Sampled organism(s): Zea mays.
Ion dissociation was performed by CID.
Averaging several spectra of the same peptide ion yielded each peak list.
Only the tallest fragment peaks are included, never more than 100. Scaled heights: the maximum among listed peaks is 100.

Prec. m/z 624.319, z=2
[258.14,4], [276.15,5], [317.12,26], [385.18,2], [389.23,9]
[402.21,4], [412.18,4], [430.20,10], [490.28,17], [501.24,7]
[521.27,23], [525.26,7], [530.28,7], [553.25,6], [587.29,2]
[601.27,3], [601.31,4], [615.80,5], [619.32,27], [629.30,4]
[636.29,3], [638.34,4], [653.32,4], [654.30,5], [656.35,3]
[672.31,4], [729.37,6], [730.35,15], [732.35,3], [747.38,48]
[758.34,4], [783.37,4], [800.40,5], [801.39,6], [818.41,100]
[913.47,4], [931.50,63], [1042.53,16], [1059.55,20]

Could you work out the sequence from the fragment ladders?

The 2+ precursor at m/z 624.319 corresponds to a neutral mass of 1246.623 Da.

Take water plus a proton (19.018) as the start and read the y series from the C-terminus:
y2 276.15: +257.13 = possibly A + W, or E + K, or R + T
y3 389.23: +113.08 = L/I
y4 490.28: +101.05 = T
y5 619.32: +129.04 = E
y6 747.38: +128.06 = Q
y7 818.41: +71.03 = A
y8 931.50: +113.09 = L/I
y9 1059.55: +128.05 = Q
What remains between the final y ion and the whole peptide (MH+)? 188.08 = possibly G + M, or S + T

b series, read from the N-terminus, beginning at a proton (1.007):
b 317.12: +316.11 = an unassigned stretch
b 430.20: +113.08 = L/I
b 501.24: +71.04 = A
b 629.30: +128.06 = Q
b 758.34: +129.04 = E

Partial sequence: {188.08}QLAQETL{257.13}. Mass does not tell L from I, so L stands for either.

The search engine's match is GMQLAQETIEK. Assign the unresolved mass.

- GM: calculated 188.062, observed 188.08
- EK: calculated 257.138, observed 257.13
Peptide mass: 1246.623 Da (calculated).

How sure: 99%
Fragment annotation:
y2: 276.15
y3: 389.23
y4: 490.28
y5: 619.32
y6: 747.38
y7: 818.41
y8: 931.50
y9: 1059.55
y9++: 530.28
b3: 317.12
b4: 430.20
b5: 501.24
b6: 629.30
b7: 758.34
y2-H2O: 258.14
y5-H2O: 601.31
y6-H2O: 729.37
y6-NH3: 730.35
y7-H2O: 800.40
y7-NH3: 801.39
y8-H2O: 913.47
y9-NH3: 1042.53
y9-H2O++: 521.27
y10-NH3++: 587.29
a4: 402.21